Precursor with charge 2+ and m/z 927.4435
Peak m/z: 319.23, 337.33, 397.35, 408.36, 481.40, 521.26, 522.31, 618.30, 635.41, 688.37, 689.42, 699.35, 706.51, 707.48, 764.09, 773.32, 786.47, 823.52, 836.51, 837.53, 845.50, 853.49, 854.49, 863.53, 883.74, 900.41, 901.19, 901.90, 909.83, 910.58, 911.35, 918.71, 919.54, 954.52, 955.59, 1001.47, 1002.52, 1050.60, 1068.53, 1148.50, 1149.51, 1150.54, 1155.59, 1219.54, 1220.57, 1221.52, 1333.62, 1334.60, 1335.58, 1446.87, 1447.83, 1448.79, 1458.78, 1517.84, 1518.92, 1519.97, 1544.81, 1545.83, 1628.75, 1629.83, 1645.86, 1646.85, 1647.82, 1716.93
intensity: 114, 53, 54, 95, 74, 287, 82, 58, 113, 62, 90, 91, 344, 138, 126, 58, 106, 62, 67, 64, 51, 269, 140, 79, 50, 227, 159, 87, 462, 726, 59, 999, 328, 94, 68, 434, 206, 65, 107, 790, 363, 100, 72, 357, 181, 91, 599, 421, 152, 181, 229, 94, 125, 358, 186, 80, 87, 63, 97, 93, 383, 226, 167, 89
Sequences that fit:
1. HAQALNAFTNSSTNSYK (confidence 99%)
Calculated monoisotopic mass: 1852.8704 Da | Bond coverage: 13 of 16 | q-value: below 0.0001 | Measured neutral mass: 1852.872 Da | Order not shown by the fragments: S12-N14, Y16-K17
Fragment ions: b3-H2O (319.23) | b3 (337.33) | y3 (397.35) | b4 (408.36) | b5 (521.26) | b5 isotope (522.31) | b6-NH3 (618.30) | b6 (635.41) | b7-H2O (688.37) | b7-NH3 (689.42) | y6 (699.35) | b7 (706.51) | b7 isotope (707.48) | y7 (786.47) | y15^2+ (823.52) | b8-NH3 (836.51) | b16-H2O^2+ (845.50) | b8 (853.49) | b8 isotope (854.49) | y8 (900.41) | precursor-H2O^2+ (918.71) | b9 (954.52) | b9 isotope (955.59) | y9 (1001.47) | y9 isotope (1002.52) | b10-H2O (1050.60) | b10 (1068.53) | y10 (1148.50) | y10 isotope (1149.51) | b11 (1155.59) | y11 (1219.54) | y11 isotope (1220.57) | y12 (1333.62) | y12 isotope (1334.60) | y13 (1446.87) | y14 (1517.84) | y14 isotope (1518.92) | b15 (1544.81) | b15 isotope (1545.83) | y15-NH3 (1628.75) | y15-NH3 isotope (1629.83) | y15 (1645.86) | y15 isotope (1646.85) | y16 (1716.93)

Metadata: The study's record names Bathymodiolus thermophilus and Bathymodiolus azoricus. Recorded for this sample: material: gill tissue. The proteins had been digested by trypsin. MS2 resolution: low (0.5 m/z tolerance).